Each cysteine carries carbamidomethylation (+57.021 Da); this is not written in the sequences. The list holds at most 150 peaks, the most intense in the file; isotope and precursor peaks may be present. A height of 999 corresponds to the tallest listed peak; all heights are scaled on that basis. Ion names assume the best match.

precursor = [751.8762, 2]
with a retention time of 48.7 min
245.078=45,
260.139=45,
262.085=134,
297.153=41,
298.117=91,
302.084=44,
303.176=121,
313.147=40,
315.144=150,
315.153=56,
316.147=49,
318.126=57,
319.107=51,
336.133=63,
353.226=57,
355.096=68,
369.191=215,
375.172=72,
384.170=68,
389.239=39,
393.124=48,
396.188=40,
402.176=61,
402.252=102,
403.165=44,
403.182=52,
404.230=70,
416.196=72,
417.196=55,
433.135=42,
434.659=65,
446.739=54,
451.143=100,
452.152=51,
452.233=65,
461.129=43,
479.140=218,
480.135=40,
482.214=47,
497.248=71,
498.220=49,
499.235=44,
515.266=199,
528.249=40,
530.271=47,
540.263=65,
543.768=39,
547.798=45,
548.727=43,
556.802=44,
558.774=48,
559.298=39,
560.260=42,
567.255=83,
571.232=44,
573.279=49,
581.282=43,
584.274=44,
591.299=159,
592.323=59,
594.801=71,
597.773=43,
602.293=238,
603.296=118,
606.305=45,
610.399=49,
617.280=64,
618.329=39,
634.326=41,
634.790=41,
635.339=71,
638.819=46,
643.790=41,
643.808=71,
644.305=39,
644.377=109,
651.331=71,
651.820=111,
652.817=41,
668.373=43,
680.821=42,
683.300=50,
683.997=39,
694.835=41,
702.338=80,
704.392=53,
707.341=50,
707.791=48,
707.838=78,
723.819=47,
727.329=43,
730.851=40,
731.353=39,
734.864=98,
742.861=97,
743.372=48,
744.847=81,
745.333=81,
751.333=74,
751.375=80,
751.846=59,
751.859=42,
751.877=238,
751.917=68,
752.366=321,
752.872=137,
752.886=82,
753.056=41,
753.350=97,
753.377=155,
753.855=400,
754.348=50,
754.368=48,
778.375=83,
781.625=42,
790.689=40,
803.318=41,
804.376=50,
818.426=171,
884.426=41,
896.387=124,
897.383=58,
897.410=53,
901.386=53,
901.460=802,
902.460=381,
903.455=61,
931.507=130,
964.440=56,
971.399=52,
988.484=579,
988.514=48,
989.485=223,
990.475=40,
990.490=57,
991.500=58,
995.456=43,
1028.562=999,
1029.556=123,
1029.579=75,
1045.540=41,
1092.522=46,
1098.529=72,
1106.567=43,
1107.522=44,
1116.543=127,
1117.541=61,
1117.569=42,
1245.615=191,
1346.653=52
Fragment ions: 303.176 y2; 369.191 b3-H2O; 402.176 int. WQS; 402.252 y3; 403.165 int. CEI; 416.196 int. TWQ; 497.248 b4-H2O; 515.266 b4; 558.774 y9++; 584.274 b5-H2O; 602.293 b5; 603.296 b5 isotope; 644.377 y5; 651.820 y10++; 702.338 y11++; 742.861 p-H2O++; 751.877 p++; 884.426 y7-NH3; 901.460 y7; 902.460 y7 isotope; 971.399 b8-NH3; 988.484 y8; 989.485 y8 isotope; 990.490 y8 2nd isotope; 991.500 y8 3rd isotope; 1098.529 y9-H2O; 1116.543 y9; 1117.541 y9 isotope
Putative IDs:
* VTWQSPCEIVQR (99%)
Modifications: only the fixed ones | Molecular formula: C65H103N19O20S | Theoretical neutral mass: 1501.7347 Da | Intensity explained: 32% | Bond coverage: 8 of 11 | Precursor neutral mass: 1501.738 Da | Order not shown by the fragments: P6-C7, E8-I9, Q11-R12

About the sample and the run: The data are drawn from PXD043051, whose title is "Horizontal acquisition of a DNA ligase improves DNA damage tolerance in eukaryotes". Sample origin: Adineta vaga. Recorded for this sample: material: whole animal soluble protein extract. Digestion enzyme: trypsin. The peptides were measured on timsTOF Pro.